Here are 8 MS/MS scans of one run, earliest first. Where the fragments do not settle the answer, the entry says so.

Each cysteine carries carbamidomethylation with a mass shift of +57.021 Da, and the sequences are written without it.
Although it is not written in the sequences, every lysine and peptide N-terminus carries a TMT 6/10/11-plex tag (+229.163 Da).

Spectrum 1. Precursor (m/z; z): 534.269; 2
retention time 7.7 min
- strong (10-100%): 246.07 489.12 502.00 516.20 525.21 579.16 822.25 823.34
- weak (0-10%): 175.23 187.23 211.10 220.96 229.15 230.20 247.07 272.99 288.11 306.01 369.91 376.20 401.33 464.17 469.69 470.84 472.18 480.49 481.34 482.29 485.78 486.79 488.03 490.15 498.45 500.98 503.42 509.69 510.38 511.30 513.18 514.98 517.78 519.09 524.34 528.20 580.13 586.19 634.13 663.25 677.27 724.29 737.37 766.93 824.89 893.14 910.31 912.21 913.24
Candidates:
  AYDQDAR - tentative
Measured neutral mass: 1066.523 Da
Matched peaks:
  822.25 b5
  246.07 y2
  579.16 b3
  823.34 b5 M+1
  489.12 y4
  525.21 parent-18(2+)
  580.13 b3 M+1
  229.15 y2-17
  490.15 y4 M+1

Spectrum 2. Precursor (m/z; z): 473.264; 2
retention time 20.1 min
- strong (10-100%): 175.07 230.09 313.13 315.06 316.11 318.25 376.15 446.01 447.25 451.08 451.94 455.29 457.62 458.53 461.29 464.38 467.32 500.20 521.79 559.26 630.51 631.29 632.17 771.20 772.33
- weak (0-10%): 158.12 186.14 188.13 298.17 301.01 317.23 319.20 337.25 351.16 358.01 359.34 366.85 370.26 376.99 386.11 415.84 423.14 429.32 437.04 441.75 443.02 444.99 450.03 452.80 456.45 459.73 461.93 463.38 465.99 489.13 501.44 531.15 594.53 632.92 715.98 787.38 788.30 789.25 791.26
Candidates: unidentified
Measured neutral mass: 944.513 Da

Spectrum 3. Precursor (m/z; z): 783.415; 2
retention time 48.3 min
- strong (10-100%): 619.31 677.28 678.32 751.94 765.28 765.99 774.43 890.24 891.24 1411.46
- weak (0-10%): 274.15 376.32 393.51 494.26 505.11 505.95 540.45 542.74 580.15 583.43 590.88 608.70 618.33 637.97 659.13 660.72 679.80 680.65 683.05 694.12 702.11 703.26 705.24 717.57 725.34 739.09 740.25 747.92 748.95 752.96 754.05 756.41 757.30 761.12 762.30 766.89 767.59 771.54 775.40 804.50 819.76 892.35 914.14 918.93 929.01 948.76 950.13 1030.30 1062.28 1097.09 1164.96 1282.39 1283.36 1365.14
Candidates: unidentified
Measured neutral mass: 1564.815 Da

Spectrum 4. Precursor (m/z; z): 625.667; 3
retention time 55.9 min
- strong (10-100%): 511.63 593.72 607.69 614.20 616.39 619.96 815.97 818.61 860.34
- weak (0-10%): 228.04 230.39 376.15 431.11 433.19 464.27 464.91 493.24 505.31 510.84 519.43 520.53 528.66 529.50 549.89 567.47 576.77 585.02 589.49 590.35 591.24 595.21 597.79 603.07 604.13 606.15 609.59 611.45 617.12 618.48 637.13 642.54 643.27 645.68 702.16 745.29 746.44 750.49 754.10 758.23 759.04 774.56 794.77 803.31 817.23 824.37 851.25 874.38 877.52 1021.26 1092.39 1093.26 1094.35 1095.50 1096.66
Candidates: unknown
Measured neutral mass: 1873.979 Da

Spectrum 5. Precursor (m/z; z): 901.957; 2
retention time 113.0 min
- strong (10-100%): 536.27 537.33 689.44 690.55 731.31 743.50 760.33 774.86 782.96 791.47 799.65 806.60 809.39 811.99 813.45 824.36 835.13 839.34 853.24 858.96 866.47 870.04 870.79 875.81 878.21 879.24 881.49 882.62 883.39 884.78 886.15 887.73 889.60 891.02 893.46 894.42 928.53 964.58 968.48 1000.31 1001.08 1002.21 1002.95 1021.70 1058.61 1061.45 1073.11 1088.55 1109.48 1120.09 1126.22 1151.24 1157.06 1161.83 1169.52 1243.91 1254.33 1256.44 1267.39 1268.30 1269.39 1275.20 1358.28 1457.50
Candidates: unidentified
Measured neutral mass: 1801.899 Da

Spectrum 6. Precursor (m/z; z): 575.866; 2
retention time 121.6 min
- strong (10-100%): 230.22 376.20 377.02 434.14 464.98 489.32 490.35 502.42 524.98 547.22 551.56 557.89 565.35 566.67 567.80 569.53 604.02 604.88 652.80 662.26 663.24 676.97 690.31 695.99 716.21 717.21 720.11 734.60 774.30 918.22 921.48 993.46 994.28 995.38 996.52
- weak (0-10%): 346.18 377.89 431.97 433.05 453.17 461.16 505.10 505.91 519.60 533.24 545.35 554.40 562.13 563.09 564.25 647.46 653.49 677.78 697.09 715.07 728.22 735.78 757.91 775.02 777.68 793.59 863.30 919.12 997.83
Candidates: no confident match
Measured neutral mass: 1149.717 Da

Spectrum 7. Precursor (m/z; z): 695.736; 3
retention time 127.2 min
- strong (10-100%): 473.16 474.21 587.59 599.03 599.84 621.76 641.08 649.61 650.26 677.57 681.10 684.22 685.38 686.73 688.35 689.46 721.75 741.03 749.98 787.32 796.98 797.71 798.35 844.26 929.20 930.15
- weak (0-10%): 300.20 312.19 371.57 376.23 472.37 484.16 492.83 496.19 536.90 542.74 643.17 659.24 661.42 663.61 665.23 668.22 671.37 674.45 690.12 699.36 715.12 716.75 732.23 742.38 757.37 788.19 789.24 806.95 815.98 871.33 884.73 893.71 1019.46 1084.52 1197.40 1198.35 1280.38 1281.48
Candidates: not identified
Measured neutral mass: 2084.186 Da

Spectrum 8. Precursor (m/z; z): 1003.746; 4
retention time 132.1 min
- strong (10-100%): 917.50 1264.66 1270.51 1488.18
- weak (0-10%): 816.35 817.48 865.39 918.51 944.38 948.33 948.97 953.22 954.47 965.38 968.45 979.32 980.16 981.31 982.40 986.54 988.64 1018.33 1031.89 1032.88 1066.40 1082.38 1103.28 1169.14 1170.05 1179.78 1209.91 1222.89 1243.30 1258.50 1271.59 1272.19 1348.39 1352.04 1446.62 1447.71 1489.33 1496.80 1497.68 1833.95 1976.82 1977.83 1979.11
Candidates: no confident match
Measured neutral mass: 4010.955 Da

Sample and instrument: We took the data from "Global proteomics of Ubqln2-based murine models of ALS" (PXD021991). The study covers Homo sapiens and Mus musculus. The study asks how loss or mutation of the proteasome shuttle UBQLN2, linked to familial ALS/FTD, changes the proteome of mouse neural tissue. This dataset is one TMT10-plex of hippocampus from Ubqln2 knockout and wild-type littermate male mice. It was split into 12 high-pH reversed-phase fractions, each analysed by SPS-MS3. Conditions of this sample: material: hippocampus; tmt channels: Ubqln2 knockout and wild type littermates mixed; method: TMT10-plex SPS-MS3, Orbitrap Fusion; fraction: 6. Digestion: trypsin. The method of fragmentation was CID. Low-resolution MS/MS; allow 0.5 m/z on fragment masses.